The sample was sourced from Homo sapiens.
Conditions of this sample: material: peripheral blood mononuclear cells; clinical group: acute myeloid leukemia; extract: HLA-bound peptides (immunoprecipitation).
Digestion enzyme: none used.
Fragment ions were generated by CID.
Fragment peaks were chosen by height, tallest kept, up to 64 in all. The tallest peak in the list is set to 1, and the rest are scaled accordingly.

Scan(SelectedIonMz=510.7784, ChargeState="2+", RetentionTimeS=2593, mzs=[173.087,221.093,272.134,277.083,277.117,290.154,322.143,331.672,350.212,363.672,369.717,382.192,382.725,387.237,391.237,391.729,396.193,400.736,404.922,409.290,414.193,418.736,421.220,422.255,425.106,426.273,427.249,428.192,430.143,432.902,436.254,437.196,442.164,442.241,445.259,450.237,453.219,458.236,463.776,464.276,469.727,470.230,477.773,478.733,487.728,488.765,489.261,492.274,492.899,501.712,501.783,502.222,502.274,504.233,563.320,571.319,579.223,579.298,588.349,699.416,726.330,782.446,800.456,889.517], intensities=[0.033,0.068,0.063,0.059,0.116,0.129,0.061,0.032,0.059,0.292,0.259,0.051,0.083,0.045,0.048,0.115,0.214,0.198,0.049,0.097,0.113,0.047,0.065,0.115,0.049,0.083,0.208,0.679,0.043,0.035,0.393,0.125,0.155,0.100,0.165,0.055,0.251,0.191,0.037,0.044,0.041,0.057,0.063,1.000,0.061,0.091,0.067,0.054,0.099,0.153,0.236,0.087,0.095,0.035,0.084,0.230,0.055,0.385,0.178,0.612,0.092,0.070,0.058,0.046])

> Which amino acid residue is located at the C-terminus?
Methionine, written M.

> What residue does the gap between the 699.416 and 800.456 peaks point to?
Taking the difference yields 101.040, in agreement with threonine (T), residue mass 101.048.

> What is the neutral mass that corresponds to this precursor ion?
The neutral mass is 1019.542 Da, from (m/z − 1.00728) × 2.

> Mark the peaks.
mz,ion
221.093,y2
322.143,y3
450.237,y4
563.320,y5
458.236,b4
571.319,b5
699.416,b6
350.212,b6²⁺
800.456,b7
400.736,b7²⁺
436.254,b8²⁺
782.446,b7-H2O
391.729,b7-H2O²⁺
427.249,b8-H2O²⁺
501.783,precursor-H2O²⁺
502.274,precursor-NH3²⁺

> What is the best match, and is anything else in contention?
TRAELKTAM
Assignment confidence: almost certain, 99%
Other possibilities: none
Another precursor seems to contribute: DRVAHM(ox)EF (2+, m/z 510.73): b2 272.134, y3 442.164, b4 442.241, y4 579.223, b5 579.298, b6 726.330